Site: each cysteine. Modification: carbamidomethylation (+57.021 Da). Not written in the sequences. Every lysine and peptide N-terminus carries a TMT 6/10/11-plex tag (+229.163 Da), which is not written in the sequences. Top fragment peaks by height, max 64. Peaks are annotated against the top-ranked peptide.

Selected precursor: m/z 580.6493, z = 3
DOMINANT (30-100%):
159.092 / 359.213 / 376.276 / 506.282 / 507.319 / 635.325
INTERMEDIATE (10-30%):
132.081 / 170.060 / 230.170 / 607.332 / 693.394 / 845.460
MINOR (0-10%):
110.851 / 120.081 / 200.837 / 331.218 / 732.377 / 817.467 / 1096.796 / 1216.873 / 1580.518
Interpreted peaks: 376.28 (y1); 507.32 (y2); 693.39 (y3); 359.21 (b1); 506.28 (b2); 635.33 (b3); 732.38 (b4); 845.46 (b5); 331.22 (a1); 607.33 (a3); 817.47 (a5); 120.08 (imm. F); 159.09 (imm. W); 230.17 (cleaved tag)
Rank 1: EFEPLTTWMK (confidence 99%)
PTMs: only the fixed ones
Theoretical neutral mass: 1738.9370 Da
Precursor mass error: -6.3 ppm
Intensity explained: 87%
Bonds covered: 8 of 9
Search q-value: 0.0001
Protein: Endoplasmin (hsp90b1, Q7T3L3)
Protein positions: 614-623
Protein's organism: Danio rerio
Stretches of unproven order: none

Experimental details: Sample origin: Danio rerio. Experimental condition: material: liver; time: 21 days exposure. Digestion enzyme: trypsin. Instrument: Q Exactive.